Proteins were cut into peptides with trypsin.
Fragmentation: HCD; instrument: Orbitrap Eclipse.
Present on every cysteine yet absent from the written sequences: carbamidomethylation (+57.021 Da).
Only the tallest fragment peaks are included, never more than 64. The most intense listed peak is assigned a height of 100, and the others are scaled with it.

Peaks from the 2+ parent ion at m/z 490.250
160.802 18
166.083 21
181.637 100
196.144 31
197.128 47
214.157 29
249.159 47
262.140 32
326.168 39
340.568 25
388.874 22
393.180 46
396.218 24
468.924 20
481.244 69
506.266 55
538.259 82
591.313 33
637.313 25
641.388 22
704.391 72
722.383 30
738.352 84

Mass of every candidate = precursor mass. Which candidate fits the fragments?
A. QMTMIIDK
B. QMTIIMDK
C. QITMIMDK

Answer: C
Matches (b and y ions) = 1 for A, 3 for B and 5 for C.

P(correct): 0.99
Assigned peaks: 214.157 -> a2; 262.140 -> y2; 326.168 -> b3-17; 393.180 -> y3; 481.244 -> p-18(2+); 506.266 -> y4; 637.313 -> y5; 738.352 -> y6